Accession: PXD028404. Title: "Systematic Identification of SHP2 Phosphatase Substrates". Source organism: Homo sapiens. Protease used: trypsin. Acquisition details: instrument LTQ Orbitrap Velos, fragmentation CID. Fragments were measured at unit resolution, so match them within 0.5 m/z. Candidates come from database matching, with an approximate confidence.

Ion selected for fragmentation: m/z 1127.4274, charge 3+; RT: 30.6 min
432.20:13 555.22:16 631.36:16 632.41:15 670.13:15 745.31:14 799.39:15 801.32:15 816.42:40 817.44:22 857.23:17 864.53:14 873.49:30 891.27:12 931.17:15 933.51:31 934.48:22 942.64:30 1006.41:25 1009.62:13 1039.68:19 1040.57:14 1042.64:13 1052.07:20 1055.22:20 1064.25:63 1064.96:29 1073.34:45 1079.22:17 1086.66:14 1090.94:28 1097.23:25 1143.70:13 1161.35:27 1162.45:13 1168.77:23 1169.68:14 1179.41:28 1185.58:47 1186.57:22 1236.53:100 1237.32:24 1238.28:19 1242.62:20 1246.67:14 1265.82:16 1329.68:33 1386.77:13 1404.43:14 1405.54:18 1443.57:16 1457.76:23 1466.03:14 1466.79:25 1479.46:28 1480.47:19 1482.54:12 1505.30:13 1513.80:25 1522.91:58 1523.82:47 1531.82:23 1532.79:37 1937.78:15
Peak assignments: 432.20 (y3), 891.27 (y7), 1006.41 (y8), 1236.53 (y10), 1937.78 (y17), 631.36 (b6), 745.31 (b8), 816.42 (b9), 873.49 (b10), 1185.58 (b13), 1242.62 (b14), 1329.68 (b15), 1386.77 (b16), 1443.57 (b17), 801.32 (b19(2+)), 1073.34 (b24(2+)), 1531.82 (b32(2+)), 799.39 (b9-NH3), 1064.25 (b24-H2O(2+)), 1522.91 (b32-H2O(2+)), 817.44 (b9 M+1), 1186.57 (b13 M+1)
Match: FPSGNQGGAGPSQGSGGGTGGS[+79.9663]VYTEDNDDDLY[+79.9663]G
Probability correct: 55%
Other contenders: FPSGNQGGAGPSQGSGGGTGGSVY[+79.9663]TEDNDDDLY[+79.9663]G, 20%
These differ only in where the modification sits.